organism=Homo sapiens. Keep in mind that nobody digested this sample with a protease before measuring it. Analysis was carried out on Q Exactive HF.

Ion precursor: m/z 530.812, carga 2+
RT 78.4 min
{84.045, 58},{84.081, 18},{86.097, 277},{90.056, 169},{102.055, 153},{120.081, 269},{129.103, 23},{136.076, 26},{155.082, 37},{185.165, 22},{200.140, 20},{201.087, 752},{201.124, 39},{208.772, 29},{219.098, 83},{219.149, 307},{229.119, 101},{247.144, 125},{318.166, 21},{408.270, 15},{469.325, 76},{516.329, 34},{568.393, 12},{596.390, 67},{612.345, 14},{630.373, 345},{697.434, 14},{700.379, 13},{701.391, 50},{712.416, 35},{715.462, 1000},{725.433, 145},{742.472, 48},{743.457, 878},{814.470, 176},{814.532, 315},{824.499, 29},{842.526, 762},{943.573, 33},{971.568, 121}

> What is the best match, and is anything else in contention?
  FVIRNIVEA [secure]

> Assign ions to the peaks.
84.045 imm. E-H2O; 86.097 imm. L/I; 90.056 y1; 102.055 imm. E; 120.081 imm. F; 201.087 y2-H2O; 201.124 VE-CO internal; 219.098 y2; 219.149 a2; 229.119 VE internal; 247.144 b2; 318.166 y3; 516.329 b4; 630.373 b5; 701.391 y6; 715.462 a6; 743.457 b6; 814.532 a7; 842.526 b7; 943.573 a8; 971.568 b8

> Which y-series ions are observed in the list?
y1, y2, y3 and y6.

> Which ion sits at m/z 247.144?
m/z 247.144: b2, the first 2 residues (FV), charge 1+.

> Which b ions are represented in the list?
b2, b4, b5, b6, b7 and b8.

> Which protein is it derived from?
Putative ribosomal protein eS26-like (RPS26P11, Q5JNZ5), residues 39 to 47; it is shared, with other genes numbering 1.